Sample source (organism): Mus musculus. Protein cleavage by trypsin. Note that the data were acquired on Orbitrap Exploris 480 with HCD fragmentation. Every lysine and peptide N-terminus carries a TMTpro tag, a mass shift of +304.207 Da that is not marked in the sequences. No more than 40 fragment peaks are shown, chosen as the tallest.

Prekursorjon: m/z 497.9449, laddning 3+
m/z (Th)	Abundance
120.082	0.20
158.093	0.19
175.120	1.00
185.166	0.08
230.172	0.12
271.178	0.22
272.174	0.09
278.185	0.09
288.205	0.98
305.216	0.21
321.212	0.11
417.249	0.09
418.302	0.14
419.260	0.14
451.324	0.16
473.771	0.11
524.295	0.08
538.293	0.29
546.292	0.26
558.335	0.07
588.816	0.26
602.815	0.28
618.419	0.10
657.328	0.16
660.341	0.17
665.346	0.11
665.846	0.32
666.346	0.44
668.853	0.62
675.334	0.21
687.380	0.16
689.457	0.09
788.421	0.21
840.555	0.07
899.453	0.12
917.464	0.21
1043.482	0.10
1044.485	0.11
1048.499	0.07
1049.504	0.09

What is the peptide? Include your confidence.
#1 NRELEEELR (confidence 99%)

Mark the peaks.
y1 = 175.120, y2 = 288.205, b6²⁺ = 538.293, b7²⁺ = 602.815, y4 = 546.292, y2-NH3 = 271.178, y5 = 675.334, y6 = 788.421, y7 = 917.464, intact tag = 305.216, y1-NH3 = 158.093, b3-NH3 = 687.380, y5-H2O = 657.328, b1 = 419.260, y7-H2O = 899.453, b5²⁺ = 473.771, y3 = 417.249, b2-NH3 = 558.335

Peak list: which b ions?
b1, b5, b6 and b7.

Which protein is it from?
C-Jun-amino-terminal kinase-interacting protein 4 (Spag9, Q58A65), residues 466 to 474.